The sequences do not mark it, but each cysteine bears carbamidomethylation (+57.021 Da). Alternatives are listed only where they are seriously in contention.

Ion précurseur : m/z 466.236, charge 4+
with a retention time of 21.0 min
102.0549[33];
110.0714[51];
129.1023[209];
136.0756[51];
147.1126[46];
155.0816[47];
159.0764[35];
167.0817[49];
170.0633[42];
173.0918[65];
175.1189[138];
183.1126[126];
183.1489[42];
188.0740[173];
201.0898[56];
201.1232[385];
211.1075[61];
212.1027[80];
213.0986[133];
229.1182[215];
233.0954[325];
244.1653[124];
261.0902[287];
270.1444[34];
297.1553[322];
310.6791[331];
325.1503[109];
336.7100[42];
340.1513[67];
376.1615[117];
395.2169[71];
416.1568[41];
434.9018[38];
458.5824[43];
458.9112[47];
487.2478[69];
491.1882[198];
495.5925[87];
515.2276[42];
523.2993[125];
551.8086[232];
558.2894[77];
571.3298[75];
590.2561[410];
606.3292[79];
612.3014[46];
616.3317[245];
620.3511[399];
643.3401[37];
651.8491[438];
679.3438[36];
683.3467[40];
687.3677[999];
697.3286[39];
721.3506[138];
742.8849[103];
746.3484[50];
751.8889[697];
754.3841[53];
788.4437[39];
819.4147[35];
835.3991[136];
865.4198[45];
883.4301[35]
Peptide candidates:
- MEVEAAEARSPAPGYKR (secure)
PTMs: none | Formula: C79H128N24O26S | Monoisotopic mass: 1860.9152 Da | Order not shown by the fragments: M1-E2, A8-S10, P11-A12, G14-K16
Fragment assignments:
- 687.3677: y13^2+
- 751.8889: y14^2+
- 651.8491: y12^2+
- 620.3511: y5
- 201.1232: EV-CO internal
- 310.6791: y5^2+
- 233.0954: a2
- 261.0902: b2
- 616.3317: y11^2+
- 551.8086: y10^2+
- 229.1182: EV internal
- 175.1189: y1
- 835.3991: b16-H2O^2+
- 523.2993: y4
- 742.8849: y14-H2O^2+
- 211.1075: EV-H2O internal
- 136.0756: imm(Y)
- 155.0816: PG internal
- 458.5824: y13^3+
- 788.4437: y7
- 434.9018: y12^3+
- 643.3401: y12-NH3^2+
- 102.0549: imm(E)

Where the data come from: Sample details: run type: standard. Fragmented using HCD. The peptides are synthetic standards.